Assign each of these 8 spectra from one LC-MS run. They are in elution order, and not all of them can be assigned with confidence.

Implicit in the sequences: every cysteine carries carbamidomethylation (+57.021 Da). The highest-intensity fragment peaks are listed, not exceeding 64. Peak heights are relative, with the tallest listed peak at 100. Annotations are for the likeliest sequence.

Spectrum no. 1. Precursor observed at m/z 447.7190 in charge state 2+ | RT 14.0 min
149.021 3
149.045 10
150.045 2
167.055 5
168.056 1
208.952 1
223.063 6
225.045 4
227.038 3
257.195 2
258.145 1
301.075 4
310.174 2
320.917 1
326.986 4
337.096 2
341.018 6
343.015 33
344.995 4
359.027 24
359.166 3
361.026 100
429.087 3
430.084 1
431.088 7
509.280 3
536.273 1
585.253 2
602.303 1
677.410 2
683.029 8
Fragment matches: no ion series assigned
Ranked matches: unidentified

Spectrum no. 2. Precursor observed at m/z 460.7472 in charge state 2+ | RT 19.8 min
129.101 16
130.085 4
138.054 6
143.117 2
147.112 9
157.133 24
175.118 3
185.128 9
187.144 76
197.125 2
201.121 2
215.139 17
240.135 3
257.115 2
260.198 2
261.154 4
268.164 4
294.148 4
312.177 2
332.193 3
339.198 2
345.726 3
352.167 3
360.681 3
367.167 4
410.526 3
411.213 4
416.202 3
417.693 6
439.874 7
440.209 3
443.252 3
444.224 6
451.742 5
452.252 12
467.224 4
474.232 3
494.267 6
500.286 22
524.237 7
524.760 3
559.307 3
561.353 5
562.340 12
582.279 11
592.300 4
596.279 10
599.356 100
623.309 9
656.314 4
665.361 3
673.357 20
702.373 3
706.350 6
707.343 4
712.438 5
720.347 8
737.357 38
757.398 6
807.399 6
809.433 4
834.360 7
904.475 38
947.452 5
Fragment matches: no ion series assigned
Ranked matches: not identified

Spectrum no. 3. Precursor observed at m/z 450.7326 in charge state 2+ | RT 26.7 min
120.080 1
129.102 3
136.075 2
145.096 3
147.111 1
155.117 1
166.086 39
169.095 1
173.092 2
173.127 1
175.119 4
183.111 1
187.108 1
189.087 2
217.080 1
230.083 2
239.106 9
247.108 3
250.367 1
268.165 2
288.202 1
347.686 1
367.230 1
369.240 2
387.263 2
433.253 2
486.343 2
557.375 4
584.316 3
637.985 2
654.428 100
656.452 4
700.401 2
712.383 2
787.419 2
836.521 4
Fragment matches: y1 +R = 175.12 | y4 +YFV = 584.32 | y5 +Q = 712.38 | b2 +ST = 189.09 | imm F = 120.08 | imm Y = 136.08
Ranked matches:
#1 STQYFVR, probability 30%
#2 other, probability 70%

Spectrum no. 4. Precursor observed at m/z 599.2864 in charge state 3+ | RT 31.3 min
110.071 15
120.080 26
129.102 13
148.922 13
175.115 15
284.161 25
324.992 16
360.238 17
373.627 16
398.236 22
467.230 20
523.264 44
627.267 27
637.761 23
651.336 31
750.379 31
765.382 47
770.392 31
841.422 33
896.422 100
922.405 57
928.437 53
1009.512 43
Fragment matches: y6 = 770.39 | y7 +A = 841.42 | y8 +S = 928.44 | b4 = 467.23 | b5 +C = 627.27 | imm H = 110.07
Ranked matches:
#1 HTLDCLQSASEELHR, probability 85%
#2 other, probability 15%
Share of listed intensity explained: 25%

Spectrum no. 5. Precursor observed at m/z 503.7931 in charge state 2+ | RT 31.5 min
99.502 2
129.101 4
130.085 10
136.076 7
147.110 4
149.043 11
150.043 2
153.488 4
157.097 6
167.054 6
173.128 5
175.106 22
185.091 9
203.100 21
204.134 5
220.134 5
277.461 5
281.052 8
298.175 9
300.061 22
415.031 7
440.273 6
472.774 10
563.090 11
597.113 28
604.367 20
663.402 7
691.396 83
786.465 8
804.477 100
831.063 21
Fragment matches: y1 +K = 147.11 | y2 +G = 204.13 | y6 = 604.37 | y7 +S = 691.40 | y8 +L = 804.48 | b2 +TT = 203.10 | y1-H2O = 129.10 | y1-NH3 = 130.09 | y8-H2O = 786.47 | b2-H2O = 185.09 | b3-H2O = 298.18 | a2 = 175.11
Ranked matches:
#1 TTLSVSTLGK, probability 95%
Share of listed intensity explained: 63%

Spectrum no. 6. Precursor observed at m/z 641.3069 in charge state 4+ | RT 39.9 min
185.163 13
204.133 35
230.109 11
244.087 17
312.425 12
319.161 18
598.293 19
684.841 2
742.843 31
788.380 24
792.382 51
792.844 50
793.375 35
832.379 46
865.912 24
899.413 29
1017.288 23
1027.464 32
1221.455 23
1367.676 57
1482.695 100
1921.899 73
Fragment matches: no ion series assigned
Ranked matches: unidentified

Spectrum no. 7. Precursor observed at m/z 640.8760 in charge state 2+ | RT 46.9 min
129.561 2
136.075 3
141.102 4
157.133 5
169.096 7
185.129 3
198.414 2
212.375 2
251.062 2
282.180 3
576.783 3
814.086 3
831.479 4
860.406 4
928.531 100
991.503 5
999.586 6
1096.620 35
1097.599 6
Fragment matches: no ion series assigned
Ranked matches: no peptide assigned

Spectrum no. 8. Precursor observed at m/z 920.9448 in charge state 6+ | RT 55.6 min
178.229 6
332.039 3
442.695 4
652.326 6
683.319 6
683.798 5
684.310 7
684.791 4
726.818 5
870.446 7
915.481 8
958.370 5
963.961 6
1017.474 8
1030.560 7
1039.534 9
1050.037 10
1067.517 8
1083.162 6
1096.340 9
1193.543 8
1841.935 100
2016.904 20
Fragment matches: no ion series assigned
Ranked matches: unidentified

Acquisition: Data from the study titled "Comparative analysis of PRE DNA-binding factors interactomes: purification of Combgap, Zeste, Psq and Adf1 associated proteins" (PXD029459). Derived from Drosophila melanogaster. The sample: strain: S2 cells; material: nuclear extract; extract: immunoprecipitation eluate. Proteolysis was carried out with trypsin. Measured on Orbitrap Fusion Lumos.